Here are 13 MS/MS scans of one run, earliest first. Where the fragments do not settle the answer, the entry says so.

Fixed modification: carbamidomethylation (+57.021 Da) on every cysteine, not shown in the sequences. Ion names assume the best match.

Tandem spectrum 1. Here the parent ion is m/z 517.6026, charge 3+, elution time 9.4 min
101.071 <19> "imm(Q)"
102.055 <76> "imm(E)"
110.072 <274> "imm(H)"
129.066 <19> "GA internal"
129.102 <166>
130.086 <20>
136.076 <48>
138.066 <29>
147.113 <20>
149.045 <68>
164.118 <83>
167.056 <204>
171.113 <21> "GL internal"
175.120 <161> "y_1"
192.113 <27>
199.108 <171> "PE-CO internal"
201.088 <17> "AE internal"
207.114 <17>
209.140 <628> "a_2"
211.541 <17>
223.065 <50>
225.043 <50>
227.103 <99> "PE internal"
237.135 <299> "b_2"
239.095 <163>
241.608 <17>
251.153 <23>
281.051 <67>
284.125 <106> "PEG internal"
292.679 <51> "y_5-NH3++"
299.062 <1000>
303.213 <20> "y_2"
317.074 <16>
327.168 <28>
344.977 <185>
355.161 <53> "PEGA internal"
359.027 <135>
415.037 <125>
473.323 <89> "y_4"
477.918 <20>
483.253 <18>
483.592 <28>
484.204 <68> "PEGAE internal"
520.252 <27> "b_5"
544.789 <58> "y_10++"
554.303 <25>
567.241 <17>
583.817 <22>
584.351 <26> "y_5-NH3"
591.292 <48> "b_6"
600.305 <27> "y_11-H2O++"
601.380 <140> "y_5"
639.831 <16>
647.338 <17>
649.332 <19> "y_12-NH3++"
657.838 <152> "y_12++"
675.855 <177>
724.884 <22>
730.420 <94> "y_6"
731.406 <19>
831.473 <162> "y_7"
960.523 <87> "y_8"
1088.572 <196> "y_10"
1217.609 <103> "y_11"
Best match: HVPEGAETEQGLKR
Conf.: 0.99
Could also be: nothing close
Calculated monoisotopic mass: 1549.7849 Da; Intensity explained: 53%; Source protein: Centrosomal protein of 290 kDa (CEP290, O15078); Measured neutral mass: 1549.786 Da; Order not fixed by the main ion series: H1-V2, G11-L12

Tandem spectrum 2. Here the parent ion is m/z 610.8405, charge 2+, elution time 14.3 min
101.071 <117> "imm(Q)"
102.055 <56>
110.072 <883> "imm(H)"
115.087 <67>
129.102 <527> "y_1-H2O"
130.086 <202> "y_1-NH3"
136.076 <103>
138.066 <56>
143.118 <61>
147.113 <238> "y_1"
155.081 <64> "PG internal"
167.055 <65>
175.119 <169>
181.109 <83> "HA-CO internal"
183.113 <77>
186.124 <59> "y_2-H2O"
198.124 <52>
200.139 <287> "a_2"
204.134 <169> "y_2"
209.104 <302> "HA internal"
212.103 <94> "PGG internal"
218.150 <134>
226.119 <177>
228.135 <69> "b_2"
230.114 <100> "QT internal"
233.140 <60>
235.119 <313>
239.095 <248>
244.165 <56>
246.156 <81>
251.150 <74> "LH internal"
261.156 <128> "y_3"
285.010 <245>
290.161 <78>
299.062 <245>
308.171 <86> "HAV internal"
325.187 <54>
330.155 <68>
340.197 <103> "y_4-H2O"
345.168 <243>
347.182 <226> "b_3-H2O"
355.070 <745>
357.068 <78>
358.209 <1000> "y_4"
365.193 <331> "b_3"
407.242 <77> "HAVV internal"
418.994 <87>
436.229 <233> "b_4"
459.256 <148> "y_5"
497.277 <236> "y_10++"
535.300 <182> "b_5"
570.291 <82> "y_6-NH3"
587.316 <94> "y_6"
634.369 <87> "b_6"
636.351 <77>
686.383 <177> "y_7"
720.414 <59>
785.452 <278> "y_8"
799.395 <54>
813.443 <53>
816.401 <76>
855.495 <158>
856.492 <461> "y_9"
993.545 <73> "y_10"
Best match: NLHAVVQTPGGK
Conf.: 0.99
Could also be: nothing close
Calculated monoisotopic mass: 1219.6673 Da; Intensity explained: 64%; Source protein: Centrosomal protein of 135 kDa (CEP135, Q66GS9); Measured neutral mass: 1219.666 Da; Order not fixed by the main ion series: N1-L2

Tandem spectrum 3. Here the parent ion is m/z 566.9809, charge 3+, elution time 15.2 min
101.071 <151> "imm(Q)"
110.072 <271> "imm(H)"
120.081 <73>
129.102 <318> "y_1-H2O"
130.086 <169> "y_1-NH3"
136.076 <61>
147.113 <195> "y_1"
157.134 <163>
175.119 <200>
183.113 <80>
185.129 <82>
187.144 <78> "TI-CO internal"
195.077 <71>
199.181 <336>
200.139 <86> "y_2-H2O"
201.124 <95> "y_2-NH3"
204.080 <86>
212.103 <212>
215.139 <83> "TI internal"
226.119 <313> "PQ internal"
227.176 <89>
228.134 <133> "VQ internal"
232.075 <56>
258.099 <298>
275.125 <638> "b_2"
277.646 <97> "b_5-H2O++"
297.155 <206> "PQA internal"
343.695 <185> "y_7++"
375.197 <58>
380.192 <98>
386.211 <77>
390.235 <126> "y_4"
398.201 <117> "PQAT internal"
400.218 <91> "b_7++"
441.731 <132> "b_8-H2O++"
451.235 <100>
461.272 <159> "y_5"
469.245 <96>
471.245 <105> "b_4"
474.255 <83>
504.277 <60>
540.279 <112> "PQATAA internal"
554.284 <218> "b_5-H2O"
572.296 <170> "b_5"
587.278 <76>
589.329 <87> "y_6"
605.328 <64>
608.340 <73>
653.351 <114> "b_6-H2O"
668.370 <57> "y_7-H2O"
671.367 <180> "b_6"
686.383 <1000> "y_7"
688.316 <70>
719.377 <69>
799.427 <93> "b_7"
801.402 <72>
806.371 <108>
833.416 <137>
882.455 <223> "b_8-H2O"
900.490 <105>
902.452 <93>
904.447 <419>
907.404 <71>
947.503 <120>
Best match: HHPVTVQTIPQATAAK
Conf.: 0.99
Could also be: nothing close
Calculated monoisotopic mass: 1697.9213 Da; Intensity explained: 61%; Source protein: Centrosomal protein POC5 (POC5, Q8NA72); Measured neutral mass: 1697.921 Da; Order not fixed by the main ion series: P3-V4, T8-I9, T13-A15

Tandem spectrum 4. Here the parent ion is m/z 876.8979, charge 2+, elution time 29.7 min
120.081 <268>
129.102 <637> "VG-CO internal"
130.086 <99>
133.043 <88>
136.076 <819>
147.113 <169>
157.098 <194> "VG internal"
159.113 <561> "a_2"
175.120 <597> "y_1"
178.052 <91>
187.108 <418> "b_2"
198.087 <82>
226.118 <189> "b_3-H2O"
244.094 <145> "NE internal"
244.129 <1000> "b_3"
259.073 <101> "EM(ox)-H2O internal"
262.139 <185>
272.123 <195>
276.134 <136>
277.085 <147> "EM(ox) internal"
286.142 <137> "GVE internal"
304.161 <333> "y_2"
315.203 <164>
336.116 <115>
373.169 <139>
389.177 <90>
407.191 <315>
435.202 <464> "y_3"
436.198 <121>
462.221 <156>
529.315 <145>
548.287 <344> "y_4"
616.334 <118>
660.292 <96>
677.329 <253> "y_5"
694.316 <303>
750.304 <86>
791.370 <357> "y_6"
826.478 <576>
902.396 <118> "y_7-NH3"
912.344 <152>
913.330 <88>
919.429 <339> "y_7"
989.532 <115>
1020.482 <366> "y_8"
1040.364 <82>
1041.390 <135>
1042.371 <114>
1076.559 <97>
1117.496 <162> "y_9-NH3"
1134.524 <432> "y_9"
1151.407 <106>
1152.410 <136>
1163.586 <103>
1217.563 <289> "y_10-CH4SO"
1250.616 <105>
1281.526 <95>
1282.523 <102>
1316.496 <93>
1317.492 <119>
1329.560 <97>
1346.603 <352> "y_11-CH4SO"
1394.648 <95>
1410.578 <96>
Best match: SVGVEM(ox)NTQNELMER
Conf.: 0.99
Could also be: nothing close
Calculated monoisotopic mass: 1751.7818 Da; Intensity explained: 55%; Source protein: CDK5 regulatory subunit-associated protein 2 (CDK5RAP2, Q96SN8); Measured neutral mass: 1751.781 Da; Order not fixed by the main ion series: S1-V2, V4-M6

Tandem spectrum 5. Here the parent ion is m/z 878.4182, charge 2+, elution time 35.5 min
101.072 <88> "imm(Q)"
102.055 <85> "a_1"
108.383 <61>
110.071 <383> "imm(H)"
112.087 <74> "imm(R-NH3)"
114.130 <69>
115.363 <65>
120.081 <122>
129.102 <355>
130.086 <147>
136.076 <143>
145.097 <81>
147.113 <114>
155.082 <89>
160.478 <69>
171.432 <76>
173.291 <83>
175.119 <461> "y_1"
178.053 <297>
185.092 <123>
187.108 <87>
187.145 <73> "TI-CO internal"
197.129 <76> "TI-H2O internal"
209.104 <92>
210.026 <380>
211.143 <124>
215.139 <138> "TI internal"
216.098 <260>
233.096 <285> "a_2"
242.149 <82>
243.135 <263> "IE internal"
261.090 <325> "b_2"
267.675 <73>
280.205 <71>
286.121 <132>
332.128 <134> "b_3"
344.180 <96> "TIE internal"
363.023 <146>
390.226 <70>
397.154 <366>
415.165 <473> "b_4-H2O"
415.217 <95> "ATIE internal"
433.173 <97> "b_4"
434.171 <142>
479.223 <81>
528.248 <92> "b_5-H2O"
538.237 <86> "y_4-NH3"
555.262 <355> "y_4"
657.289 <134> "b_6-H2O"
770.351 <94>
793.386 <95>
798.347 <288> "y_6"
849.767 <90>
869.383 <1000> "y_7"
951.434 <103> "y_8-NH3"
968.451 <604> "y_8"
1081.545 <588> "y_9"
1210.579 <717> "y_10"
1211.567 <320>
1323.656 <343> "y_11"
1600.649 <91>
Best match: EMATIELVAQDNHER
Conf.: 0.99
Could also be: nothing close
Calculated monoisotopic mass: 1754.8257 Da; Intensity explained: 61%; Source protein: Centriolin (CNTRL, Q7Z7A1); Measured neutral mass: 1754.822 Da; Order not fixed by the main ion series: E1-M2, Q10-D11, N12-E14

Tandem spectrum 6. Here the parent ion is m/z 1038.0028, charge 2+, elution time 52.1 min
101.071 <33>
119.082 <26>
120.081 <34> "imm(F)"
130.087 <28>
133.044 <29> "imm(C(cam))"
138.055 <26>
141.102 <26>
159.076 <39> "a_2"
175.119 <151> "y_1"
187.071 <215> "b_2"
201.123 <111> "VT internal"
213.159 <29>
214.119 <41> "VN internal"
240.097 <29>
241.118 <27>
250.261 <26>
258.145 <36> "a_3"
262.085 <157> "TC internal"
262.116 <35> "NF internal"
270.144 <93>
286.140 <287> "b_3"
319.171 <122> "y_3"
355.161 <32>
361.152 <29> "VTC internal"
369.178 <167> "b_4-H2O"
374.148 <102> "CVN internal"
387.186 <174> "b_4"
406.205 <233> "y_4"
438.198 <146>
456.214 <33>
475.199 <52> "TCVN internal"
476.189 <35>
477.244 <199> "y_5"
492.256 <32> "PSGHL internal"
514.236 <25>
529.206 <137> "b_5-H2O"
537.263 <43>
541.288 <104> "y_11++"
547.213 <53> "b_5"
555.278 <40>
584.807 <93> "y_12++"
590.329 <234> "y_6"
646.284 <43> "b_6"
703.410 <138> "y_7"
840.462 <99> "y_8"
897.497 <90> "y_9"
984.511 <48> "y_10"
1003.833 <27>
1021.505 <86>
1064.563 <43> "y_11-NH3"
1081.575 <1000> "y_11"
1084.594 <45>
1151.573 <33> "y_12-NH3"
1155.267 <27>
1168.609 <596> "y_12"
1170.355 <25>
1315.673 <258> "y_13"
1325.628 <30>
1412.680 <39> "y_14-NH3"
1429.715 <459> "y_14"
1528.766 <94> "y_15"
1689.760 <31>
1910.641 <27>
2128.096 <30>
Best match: DAVTCVNFSPSGHLLASGSR
Conf.: 0.99
Could also be: nothing close
Calculated monoisotopic mass: 2073.9902 Da; Intensity explained: 85%; Source protein: POC1 centriolar protein homolog A (POC1A, Q8NBT0); Measured neutral mass: 2073.991 Da; Order not fixed by the main ion series: D1-A2, G18-S19

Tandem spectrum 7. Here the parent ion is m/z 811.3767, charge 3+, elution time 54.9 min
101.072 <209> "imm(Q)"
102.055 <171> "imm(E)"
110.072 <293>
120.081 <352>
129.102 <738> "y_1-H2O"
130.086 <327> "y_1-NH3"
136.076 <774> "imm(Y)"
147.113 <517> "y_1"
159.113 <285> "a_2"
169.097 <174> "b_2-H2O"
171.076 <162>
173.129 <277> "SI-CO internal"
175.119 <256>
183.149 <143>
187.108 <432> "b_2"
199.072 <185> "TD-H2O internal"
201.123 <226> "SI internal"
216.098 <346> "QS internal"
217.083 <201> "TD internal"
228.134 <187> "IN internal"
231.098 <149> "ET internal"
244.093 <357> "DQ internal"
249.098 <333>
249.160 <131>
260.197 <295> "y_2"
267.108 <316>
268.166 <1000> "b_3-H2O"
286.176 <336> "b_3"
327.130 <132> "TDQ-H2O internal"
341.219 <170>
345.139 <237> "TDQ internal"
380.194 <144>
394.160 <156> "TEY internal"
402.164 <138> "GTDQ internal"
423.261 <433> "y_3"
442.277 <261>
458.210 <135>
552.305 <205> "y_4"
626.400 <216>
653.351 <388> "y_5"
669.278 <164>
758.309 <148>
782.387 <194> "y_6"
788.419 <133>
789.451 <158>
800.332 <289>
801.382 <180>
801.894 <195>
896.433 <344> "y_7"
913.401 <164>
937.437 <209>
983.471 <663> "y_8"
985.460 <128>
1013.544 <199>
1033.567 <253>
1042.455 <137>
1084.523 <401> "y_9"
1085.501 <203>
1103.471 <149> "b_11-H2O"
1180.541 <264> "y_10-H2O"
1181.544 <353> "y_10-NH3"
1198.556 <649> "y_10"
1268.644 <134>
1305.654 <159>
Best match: VSVMGTDQSESINTSNETEYLK
Conf.: 0.99
Could also be: nothing close
Calculated monoisotopic mass: 2431.1061 Da; Intensity explained: 67%; Source protein: CDK5 regulatory subunit-associated protein 2 (CDK5RAP2, Q96SN8); Measured neutral mass: 2431.108 Da; Order not fixed by the main ion series: V1-S2, M4-I12

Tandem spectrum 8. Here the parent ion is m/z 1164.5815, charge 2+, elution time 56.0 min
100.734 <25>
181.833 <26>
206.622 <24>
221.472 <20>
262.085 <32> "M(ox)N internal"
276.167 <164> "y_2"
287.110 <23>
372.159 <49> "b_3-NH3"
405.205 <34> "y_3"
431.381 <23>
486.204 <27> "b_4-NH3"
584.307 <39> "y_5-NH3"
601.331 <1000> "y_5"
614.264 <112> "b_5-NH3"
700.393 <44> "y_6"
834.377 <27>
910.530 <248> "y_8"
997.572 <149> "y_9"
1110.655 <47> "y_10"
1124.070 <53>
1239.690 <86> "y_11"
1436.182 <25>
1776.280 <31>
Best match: QLM(ox)NQSQNEELSPLVPVETR
Conf.: 0.90
Could also be: nothing close
Calculated monoisotopic mass: 2327.1427 Da; Intensity explained: 88%; Source protein: Centrosomal protein of 97 kDa (CEP97, Q8IW35); Measured neutral mass: 2327.148 Da; Order not fixed by the main ion series: Q1-E9, P13-L14, P16-V17, T19-R20

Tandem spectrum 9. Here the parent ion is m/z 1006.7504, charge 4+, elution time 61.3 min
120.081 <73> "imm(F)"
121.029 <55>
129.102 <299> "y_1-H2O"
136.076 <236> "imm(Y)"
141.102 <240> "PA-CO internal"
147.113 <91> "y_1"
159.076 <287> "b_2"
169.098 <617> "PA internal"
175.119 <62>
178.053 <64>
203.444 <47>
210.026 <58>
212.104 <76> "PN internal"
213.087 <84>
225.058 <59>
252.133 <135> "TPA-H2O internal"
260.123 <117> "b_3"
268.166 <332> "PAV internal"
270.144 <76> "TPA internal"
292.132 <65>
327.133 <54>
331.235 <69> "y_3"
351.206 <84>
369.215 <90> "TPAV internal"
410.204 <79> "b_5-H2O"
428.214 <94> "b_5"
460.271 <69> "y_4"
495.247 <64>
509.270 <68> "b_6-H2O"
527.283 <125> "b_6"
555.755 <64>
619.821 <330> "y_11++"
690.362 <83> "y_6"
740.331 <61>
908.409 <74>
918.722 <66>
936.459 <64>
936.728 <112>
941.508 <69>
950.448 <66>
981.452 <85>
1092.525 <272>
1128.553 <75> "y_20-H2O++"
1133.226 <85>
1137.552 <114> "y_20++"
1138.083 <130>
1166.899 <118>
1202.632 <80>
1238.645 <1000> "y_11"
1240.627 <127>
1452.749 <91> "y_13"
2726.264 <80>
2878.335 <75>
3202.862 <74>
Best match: TGTPAVTSTSSASSSLGEKPSAFYQQTLPNSHLTEEALK as its M+1 isotope
Conf.: 0.50
Could also be: TGTPAVTSTSSASSSLGEKPSAFYQ(deam)QTLPNSHLTEEALK - 0.20; TGTPAVTSTSSASSSLGEKPSAFYQQ(deam)TLPNSHLTEEALK - 0.20
Source protein: Centrosome-associated protein ALMS1 (ALMS1, Q8TCU4); Measured neutral mass: 4022.972 Da (M+1 peak)

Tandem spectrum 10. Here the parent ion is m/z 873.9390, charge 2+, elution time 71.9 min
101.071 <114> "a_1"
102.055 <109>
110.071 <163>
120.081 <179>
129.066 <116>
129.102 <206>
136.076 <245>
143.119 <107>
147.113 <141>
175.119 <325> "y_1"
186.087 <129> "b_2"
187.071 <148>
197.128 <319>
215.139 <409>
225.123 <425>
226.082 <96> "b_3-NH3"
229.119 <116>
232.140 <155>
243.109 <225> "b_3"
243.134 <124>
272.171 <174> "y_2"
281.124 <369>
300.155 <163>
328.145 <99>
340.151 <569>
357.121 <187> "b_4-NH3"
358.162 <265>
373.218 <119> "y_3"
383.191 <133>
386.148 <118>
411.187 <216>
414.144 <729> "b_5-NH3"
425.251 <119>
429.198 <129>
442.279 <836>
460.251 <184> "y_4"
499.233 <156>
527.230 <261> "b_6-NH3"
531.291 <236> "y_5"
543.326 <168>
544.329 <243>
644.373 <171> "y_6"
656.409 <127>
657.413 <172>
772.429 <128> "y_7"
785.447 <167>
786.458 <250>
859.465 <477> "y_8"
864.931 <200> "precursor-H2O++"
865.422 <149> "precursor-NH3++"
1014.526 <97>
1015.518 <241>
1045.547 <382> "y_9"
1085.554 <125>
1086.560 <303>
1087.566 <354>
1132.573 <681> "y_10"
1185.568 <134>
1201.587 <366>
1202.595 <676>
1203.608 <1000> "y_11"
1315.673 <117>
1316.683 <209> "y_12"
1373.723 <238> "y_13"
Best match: QGGMGLASWSQLASTPR
Conf.: 0.90
Could also be: nothing close
Calculated monoisotopic mass: 1745.8519 Da; Intensity explained: 40%; Source protein: Centrosomal protein of 68 kDa (CEP68, Q76N32); Measured neutral mass: 1745.863 Da; Order not fixed by the main ion series: Q1-G2

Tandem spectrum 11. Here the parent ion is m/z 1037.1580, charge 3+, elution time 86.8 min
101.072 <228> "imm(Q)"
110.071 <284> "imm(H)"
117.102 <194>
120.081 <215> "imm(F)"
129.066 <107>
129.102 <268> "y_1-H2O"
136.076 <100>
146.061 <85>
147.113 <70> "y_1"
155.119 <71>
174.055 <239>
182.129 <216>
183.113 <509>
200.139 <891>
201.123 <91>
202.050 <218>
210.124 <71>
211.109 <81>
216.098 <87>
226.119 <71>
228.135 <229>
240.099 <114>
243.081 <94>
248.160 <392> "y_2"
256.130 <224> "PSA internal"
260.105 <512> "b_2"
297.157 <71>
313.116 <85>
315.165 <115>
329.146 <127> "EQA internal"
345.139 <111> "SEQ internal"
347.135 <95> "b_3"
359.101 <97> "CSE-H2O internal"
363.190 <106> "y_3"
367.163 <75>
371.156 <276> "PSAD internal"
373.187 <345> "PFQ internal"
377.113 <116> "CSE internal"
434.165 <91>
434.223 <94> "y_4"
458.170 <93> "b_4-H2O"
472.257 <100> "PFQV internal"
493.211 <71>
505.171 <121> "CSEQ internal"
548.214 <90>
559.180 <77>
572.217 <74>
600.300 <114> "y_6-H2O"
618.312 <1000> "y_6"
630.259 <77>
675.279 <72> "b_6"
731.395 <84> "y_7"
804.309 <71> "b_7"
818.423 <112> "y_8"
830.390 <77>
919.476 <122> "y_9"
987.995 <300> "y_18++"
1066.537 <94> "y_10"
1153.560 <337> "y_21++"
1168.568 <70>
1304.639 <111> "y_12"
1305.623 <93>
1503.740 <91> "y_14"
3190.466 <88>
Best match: VCSEQAEPSFPFQVAQHTFTSLPSADTK
Conf.: 0.99
Could also be: nothing close
Calculated monoisotopic mass: 3108.4499 Da; Intensity explained: 58%; Source protein: Centrosomal protein of 295 kDa (CEP295, Q9C0D2); Measured neutral mass: 3108.452 Da; Order not fixed by the main ion series: V1-C2, E4-A6, P8-F10, P11-V14, A15-Q16, H17-T18, P23-S24

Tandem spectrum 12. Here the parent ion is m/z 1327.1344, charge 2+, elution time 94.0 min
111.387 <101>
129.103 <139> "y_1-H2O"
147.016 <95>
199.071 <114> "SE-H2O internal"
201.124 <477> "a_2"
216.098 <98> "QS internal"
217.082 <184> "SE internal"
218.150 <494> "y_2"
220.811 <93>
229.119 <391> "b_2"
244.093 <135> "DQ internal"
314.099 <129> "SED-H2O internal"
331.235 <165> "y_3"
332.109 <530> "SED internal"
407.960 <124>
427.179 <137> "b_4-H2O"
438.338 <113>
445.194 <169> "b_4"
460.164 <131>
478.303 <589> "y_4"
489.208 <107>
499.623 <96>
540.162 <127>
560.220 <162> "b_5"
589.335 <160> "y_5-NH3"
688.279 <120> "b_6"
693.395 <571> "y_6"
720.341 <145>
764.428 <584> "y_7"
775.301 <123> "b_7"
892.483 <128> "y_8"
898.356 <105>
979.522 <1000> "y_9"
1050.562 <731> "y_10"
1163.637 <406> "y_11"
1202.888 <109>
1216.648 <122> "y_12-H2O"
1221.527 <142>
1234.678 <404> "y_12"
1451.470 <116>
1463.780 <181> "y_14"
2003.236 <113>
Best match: DISEDQSSAEQTQALASQASQFLAK
Conf.: 0.99
Could also be: nothing close
Calculated monoisotopic mass: 2652.2515 Da; Intensity explained: 83%; Source protein: Microtubule organization protein AKNA (AKNA, Q7Z591); Measured neutral mass: 2652.254 Da; Order not fixed by the main ion series: D1-I2, S3-E4, S8-Q11, T12-Q13, S20-Q21, A24-K25

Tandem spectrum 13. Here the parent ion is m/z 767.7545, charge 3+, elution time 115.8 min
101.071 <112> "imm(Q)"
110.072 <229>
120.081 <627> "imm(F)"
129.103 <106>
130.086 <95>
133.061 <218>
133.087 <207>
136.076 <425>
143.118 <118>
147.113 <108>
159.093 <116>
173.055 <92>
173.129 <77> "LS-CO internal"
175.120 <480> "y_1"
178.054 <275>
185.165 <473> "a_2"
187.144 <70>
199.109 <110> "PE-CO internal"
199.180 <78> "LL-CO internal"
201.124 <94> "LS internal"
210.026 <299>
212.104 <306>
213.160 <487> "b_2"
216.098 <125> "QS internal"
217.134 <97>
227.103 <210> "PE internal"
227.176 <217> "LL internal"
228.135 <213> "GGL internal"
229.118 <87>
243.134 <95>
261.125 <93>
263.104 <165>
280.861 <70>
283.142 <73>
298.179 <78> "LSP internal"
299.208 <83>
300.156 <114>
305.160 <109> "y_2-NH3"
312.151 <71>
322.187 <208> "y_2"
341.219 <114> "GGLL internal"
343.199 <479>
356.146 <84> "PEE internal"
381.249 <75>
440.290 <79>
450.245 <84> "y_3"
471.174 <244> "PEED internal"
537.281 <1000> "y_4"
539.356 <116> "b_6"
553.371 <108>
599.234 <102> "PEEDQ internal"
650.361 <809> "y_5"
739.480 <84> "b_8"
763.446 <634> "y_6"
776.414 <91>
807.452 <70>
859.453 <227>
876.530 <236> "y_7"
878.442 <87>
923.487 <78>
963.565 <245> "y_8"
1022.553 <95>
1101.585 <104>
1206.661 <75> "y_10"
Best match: LVVGGLLSPEEDQSLLLSQFR as its M+1 isotope
Conf.: 0.90
Could also be: nothing close
Calculated monoisotopic mass: 2299.2424 Da; Intensity explained: 60%; Source protein: Nucleolar complex protein 4 homolog (NOC4L, Q9BVI4); Measured neutral mass: 2300.242 Da (M+1 peak); Order not fixed by the main ion series: L1-V2, V3-L6, L7-S8, P9-E11, D12-Q13

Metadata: The origin of the sample is Homo sapiens. Centrosomes purified from human material in two independent preparations; proteins analysed by nanoLC-MS/MS on a Q Exactive. Conditions of this sample: material: purified centrosomes; extract: centrosome fraction; method: nanoLC-MS/MS, Q Exactive. The peptides come from proteins digested with trypsin. Fragmentation type: HCD.